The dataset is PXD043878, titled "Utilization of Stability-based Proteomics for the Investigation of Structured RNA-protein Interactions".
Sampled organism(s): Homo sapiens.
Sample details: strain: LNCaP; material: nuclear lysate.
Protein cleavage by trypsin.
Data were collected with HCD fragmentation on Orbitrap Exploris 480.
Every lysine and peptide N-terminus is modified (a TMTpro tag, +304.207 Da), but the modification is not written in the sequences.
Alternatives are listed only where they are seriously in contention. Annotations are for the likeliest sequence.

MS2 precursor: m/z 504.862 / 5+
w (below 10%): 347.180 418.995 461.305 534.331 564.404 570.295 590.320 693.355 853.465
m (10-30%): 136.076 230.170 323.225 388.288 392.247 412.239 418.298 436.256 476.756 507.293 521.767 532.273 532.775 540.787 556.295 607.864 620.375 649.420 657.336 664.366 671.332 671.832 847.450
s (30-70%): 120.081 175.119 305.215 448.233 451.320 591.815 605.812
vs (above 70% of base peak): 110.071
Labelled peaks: 175.119 is y1, 412.239 is y7++, 476.756 is y8++, 540.787 is y9++, 590.320 is y10++, 448.233 is b5++, 521.767 is b6++, 570.295 is b7++, 605.812 is b8++, 671.332 is b9++, 556.295 is y5-NH3, 693.355 is y6-NH3, 347.180 is y6-NH3++, 532.273 is y9-NH3++, 392.247 is a1, 110.071 is imm(H), 120.081 is imm(F), 305.215 is intact tag, 532.775 is y9-NH3++ 13C, 671.832 is b9++ 13C
Plausible peptides:
1) DGFRDFPAMVQELHQGGRR - 0.99
Modifications: only the fixed ones
Molecular formula: C103[13C]7H171N33[15N]2O31S
Theoretical neutral mass: 2519.2776 Da
Intensity explained: 59%
Bonds covered: 9 of 18
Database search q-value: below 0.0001
Protein: Lysosomal alpha-glucosidase (GAA, P10253)
Residues: 419-437
Organism: Homo sapiens
Measured neutral mass: 2519.274 Da
Order not shown by the fragments: D1-D5, L13-R18